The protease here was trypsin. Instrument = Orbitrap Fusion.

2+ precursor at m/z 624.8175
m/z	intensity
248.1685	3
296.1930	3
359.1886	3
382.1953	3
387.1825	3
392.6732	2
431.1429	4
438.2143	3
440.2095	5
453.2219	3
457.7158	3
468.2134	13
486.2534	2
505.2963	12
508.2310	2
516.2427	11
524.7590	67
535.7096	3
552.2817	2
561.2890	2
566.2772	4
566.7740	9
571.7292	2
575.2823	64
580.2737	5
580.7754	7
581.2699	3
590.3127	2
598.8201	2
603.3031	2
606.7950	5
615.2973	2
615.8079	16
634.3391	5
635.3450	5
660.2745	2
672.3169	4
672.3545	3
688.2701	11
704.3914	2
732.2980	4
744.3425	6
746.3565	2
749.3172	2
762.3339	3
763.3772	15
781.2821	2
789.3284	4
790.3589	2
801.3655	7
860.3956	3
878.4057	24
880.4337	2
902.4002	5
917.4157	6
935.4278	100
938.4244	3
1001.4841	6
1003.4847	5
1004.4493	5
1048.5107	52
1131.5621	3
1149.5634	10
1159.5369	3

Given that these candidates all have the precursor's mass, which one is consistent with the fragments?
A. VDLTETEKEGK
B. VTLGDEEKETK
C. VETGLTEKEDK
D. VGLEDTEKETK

It's B: VTLGDEEKETK.

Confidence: 0.99
Ions assigned: 296.1930 = b3-H2O, 359.1886 = y3-H2O, 382.1953 = y6++, 387.1825 = internal EEK, 468.2134 = y8++, 486.2534 = b5, 505.2963 = y4, 516.2427 = y9-NH3++, 524.7590 = y9++, 566.2772 = y10-H2O++, 566.7740 = y10-NH3++, 575.2823 = y10++, 615.2973 = b6, 615.8079 = precursor-H2O++, 634.3391 = y5, 744.3425 = b7, 746.3565 = y6-NH3, 763.3772 = y6, 860.3956 = y7-H2O, 878.4057 = y7, 917.4157 = y8-H2O, 935.4278 = y8, 1001.4841 = b9, 1048.5107 = y9, 1149.5634 = y10